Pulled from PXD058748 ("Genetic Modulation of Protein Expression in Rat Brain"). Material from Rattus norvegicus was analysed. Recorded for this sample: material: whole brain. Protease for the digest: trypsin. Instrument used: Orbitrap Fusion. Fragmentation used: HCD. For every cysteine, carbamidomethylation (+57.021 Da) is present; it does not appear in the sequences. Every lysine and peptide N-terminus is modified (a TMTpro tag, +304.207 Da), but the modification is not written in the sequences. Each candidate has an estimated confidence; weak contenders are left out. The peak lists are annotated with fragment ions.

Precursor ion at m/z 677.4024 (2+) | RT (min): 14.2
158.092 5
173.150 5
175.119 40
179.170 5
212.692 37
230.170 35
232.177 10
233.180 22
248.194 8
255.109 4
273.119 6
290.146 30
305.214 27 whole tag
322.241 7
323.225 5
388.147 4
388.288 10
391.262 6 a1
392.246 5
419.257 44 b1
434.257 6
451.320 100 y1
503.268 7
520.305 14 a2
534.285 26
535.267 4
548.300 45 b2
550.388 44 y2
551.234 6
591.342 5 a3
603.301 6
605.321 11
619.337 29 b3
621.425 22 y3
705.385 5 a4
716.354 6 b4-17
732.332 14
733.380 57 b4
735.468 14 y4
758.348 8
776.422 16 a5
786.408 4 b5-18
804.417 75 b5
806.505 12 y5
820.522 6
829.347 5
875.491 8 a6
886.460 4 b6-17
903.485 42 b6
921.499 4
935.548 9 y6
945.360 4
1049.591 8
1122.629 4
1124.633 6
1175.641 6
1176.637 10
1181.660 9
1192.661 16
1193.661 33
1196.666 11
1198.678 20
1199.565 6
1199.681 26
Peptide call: NEANAVK (0.98)
Mods: only the fixed ones | Chemical formula: C46[13C]14H102N12[15N]4O18 | Calculated mass: 1352.7909 Da | Matched intensity: 54% | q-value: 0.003 | From protein: E3 SUMO-protein ligase RanBP2 (Ranbp2, A0A8I5YC36) | Protein positions: 1546-1552 | Observed mass: 1352.790 Da | Residues the ladder does not order: none